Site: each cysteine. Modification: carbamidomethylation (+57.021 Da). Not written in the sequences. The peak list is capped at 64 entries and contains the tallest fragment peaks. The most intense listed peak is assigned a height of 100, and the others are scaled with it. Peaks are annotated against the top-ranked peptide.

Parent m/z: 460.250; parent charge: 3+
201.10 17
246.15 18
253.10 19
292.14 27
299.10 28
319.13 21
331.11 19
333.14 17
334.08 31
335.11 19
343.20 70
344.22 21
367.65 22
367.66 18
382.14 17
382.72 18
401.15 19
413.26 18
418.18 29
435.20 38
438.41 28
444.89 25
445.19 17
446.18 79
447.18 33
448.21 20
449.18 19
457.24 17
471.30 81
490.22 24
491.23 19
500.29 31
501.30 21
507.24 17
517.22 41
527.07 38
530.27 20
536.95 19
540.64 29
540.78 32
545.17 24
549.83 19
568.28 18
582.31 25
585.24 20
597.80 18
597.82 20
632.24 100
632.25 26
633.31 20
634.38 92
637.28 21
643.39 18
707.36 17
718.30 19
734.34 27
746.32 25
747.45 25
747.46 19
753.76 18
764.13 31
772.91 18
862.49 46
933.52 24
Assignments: y2 +VK = 246.15, y3 +P = 343.20, y4 +K = 471.30, y5 +Y = 634.38, y6 +L = 747.45, y7 +D = 862.49, y8 +A = 933.52, y9²⁺ +F = 540.78, y10²⁺ +N = 597.82, b3 +PSN = 299.10, b4 +F = 446.18, b5 +A = 517.22, b6 +D = 632.24, a4 = 418.18
Ranking:
  PSNFADLYKPVK [almost certain, 99%]
Elemental formula: C65H99N15O18
Monoisotopic mass: 1377.7293 Da
Matched intensity: 38%
Backbone bonds with an ion: 9 of 11

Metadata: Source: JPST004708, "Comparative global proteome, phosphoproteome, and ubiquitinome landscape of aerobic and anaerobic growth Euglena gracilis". organism=Euglena gracilis. Recorded for this sample: strain: NIES-48; material: cells; treatment: anaerobic (sealed, dark, no shaking, 2 days); medium: nitrogen-free modified Cramer-Myers medium pH 3.5; extract: K-epsilon-GG ubiquitin remnant peptide enrichment; method: timsTOF HT, 60 min gradient, DDA. Cleaved with trypsin. Fragment masses are of low resolution, good to about 0.5 m/z.